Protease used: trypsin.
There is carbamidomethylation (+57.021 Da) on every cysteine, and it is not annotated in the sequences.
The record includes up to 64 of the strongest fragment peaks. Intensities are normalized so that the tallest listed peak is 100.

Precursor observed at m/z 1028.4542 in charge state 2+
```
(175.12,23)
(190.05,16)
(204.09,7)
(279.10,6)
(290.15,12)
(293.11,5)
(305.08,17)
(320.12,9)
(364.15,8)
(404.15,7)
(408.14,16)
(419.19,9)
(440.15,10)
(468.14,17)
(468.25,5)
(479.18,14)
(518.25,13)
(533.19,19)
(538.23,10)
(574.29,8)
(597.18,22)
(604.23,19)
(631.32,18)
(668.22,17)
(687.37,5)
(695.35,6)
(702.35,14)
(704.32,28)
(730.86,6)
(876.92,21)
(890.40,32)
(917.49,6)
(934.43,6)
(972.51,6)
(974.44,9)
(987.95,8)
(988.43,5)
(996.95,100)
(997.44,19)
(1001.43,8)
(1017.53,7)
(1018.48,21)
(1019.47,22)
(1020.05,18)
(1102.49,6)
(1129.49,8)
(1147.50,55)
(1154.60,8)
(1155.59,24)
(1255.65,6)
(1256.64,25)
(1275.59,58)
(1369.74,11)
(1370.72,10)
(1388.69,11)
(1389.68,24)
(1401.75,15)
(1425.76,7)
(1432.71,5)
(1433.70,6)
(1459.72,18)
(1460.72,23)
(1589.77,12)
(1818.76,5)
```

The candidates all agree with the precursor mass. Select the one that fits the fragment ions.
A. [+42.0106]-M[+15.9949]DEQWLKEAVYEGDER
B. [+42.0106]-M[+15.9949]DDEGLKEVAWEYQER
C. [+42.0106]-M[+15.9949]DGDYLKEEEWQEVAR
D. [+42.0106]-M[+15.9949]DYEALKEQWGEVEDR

Final answer: D, [+42.0106]-M[+15.9949]DYEALKEQWGEVEDR.

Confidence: 99%
Interpreted peaks:
  1275.59 y(10)
  1147.50 y(9)
  890.40 y(7)
  704.32 y(6)
  175.12 y(1)
  1460.72 y(12) 13C
  597.18 b(4)
  604.23 b(5)-CH4SO
  533.19 b(4)-CH4SO
  1459.72 y(12)
  668.22 b(5)
  468.14 b(3)
  305.08 b(2)
  190.05 b(1)
  408.14 DYE internal
  479.18 DYEA internal
  518.25 y(4)
  290.15 y(2)
  1388.69 y(11)
  440.15 a(3)
  419.19 y(3)
  974.44 b(8)-CH4SO
  364.15 YEA internal
  1001.43 y(8)-NH3
  1129.49 y(9)-H2O
  404.15 b(3)-CH4SO